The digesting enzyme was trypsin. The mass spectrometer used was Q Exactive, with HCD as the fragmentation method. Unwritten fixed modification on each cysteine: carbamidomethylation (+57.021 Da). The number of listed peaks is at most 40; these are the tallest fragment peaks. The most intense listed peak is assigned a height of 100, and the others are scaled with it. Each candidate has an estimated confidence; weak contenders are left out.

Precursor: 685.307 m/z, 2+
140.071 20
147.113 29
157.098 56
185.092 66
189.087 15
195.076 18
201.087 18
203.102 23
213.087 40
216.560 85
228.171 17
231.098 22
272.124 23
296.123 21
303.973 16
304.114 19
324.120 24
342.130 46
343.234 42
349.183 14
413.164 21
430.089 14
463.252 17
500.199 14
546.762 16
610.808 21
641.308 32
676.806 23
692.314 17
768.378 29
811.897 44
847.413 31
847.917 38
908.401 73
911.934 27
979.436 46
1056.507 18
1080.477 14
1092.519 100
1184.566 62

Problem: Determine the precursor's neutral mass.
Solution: First m/z − 1.00728, then × 2: 1368.599 Da.

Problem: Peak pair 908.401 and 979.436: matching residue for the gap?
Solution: Measured gap 71.035 versus residue mass 71.037: a match to alanine (A).

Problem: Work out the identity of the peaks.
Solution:
ion	m/z
y(8)	908.401
y(9)	979.436
b(3)-H2O	272.124
prec-NH3++	676.806
y(6)	692.314
b(2)	189.087
y(10)	1080.477
y(3)	349.183

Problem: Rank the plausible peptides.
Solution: STTTASEEDVSSR [99%]

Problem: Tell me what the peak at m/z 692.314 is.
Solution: mz=692.314; ion=y(6); description=the last 6 residues (EDVSSR), charge 1+

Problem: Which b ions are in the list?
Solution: b2.

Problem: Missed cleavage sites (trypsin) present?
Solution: None.